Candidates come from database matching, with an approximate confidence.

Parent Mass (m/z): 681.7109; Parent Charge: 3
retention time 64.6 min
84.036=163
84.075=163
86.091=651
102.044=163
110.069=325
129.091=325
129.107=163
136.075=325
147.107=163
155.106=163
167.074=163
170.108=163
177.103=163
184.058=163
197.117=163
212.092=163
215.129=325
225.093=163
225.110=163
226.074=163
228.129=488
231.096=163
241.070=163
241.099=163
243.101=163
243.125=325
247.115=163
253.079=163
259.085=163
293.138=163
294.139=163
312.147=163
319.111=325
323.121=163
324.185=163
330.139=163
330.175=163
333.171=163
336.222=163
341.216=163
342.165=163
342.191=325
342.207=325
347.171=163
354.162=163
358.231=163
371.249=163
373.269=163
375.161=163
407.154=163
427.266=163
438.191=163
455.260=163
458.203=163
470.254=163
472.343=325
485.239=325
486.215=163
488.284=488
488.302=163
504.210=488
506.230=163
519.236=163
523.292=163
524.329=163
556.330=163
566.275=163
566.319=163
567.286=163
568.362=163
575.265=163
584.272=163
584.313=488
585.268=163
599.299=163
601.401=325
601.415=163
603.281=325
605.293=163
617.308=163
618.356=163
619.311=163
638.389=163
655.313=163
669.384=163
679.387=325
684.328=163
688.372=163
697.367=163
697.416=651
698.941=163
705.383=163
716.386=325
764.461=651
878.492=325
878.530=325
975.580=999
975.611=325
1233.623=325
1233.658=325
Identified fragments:
- y4, 472.343
- y5, 601.401
- y6, 764.461
- y7, 878.492
- y8^2, 488.284
- y10, 1233.623
- b3, 342.207
- b4, 470.254
- b5, 584.313
- b5-NH3, 567.286
- b6-H2O, 679.387
- Y immonium, 136.075
Proposed sequence: EIVQNILEEPNYEVLLK (secure)
PTMs: none | Formula: C93H151N21O30 | Share of listed intensity explained: 18% | Backbone bonds with an ion: 9 of 16 | From protein: Thiol peroxidase (tpx, A0A377RTF3) | Species: Helicobacter pylori

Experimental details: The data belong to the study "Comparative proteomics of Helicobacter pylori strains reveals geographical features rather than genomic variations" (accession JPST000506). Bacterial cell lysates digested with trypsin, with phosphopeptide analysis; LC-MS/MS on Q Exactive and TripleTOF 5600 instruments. Sample conditions: organism: Helicobacter pylori. Digestion protease: trypsin.